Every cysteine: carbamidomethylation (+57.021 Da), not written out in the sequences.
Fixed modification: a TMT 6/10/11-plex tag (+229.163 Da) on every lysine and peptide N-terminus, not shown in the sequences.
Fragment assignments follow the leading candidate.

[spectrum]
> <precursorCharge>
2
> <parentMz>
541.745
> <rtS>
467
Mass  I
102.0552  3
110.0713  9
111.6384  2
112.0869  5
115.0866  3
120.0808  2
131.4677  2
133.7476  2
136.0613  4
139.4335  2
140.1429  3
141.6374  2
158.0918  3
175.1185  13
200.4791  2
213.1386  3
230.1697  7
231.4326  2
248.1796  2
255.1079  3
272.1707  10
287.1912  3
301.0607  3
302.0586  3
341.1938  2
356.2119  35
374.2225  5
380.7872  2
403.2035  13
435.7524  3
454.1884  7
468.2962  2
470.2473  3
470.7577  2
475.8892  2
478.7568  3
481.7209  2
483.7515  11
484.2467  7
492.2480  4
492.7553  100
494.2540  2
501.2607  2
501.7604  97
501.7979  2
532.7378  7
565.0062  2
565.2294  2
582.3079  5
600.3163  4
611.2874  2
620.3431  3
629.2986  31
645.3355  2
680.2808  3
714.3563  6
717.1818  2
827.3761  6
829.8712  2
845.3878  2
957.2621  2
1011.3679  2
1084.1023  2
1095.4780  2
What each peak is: 102.0552 = immonium E, 112.0869 = immonium R-NH3, 158.0918 = y1-NH3, 175.1185 = y1, 230.1697 = whole tag, 287.1912 = b1, 356.2119 = b2-H3PO4, 403.2035 = y4, 454.1884 = b2, 492.7553 = precursor-H3PO4++, 532.7378 = precursor-H2O++, 582.3079 = b4-H3PO4, 611.2874 = y6-H2O, 629.2986 = y6, 680.2808 = b4
Call: GS(+79.97)PEGGNR (very likely)
Formula: C37[13C]4H69N13[15N]O18P; Bond coverage: 4 of 7; From protein: Uncharacterized protein lsp1a isoform X1 (lsp1a, A0A8M1RN68); Order not fixed by the main ion series: P3-E4, G5-N7

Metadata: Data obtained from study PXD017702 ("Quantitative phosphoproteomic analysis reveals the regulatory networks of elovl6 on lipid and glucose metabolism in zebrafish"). The sample was taken from Danio rerio. Recorded for this sample: material: liver; extract: IMAC phosphopeptide enrichment; tmt mix: wild type and elovl6 knockout livers. Digestion enzyme: trypsin. Instrument: Q Exactive Plus (fragmentation by HCD).